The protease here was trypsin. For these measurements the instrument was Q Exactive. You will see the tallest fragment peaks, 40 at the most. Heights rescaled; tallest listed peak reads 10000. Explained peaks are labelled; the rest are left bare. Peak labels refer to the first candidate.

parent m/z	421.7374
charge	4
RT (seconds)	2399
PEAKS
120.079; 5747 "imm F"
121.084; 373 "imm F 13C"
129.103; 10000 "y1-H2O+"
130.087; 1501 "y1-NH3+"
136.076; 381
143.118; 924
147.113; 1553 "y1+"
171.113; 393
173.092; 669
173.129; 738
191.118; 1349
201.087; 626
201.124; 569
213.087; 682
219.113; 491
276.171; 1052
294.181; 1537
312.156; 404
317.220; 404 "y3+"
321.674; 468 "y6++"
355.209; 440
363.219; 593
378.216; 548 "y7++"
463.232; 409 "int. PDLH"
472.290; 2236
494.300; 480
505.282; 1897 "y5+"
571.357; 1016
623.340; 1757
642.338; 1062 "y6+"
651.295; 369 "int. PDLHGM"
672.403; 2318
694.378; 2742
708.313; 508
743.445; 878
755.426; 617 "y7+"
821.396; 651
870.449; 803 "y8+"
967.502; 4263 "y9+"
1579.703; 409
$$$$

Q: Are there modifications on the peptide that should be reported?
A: None to report.

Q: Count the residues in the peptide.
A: Its length is 15 residues.

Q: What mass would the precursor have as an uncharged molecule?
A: With 1.00728 as the proton mass, (m/z − 1.00728) × 4 = 1682.920 Da.

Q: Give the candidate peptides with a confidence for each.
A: LKAEFKPDLHGMGIK (prob. 0.99)

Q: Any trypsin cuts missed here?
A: Yes, 1; the enzyme did not cut after K2.

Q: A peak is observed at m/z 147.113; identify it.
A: At m/z 147.113: y1+, corresponding to the last residue (K), charge 1+.

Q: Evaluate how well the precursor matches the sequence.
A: +1.6 ppm, based on a calculated m/z of 421.7367.